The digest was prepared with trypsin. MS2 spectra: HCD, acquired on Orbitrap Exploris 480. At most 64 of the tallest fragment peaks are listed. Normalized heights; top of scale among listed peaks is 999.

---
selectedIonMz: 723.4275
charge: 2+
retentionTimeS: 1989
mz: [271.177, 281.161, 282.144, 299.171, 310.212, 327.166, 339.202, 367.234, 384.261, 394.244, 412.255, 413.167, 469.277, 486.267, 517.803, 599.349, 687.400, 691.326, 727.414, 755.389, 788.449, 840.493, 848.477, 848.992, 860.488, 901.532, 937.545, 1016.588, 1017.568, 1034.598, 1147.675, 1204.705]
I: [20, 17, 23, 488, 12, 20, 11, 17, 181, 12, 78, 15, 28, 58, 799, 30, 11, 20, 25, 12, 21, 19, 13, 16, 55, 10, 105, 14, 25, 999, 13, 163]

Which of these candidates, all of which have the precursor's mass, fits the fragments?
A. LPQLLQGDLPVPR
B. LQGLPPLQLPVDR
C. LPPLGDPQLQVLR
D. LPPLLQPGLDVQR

Candidate B, LQGLPPLQLPVDR.

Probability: 99%
Peak identities: 1034.60 (y9), 517.80 (y9++), 299.17 (b3), 384.26 (a4), 1204.71 (y11), 937.55 (y8), 412.26 (b4), 486.27 (y4), 599.35 (y5), 469.28 (y8++), 1017.57 (y9-NH3), 727.41 (y6), 282.14 (b3-NH3), 271.18 (a3), 840.49 (y7), 281.16 (b3-H2O), 1016.59 (y9-H2O), 1147.68 (y10), 310.21 (int. LPV), 394.24 (b4-H2O), 339.20 (int. PLQ)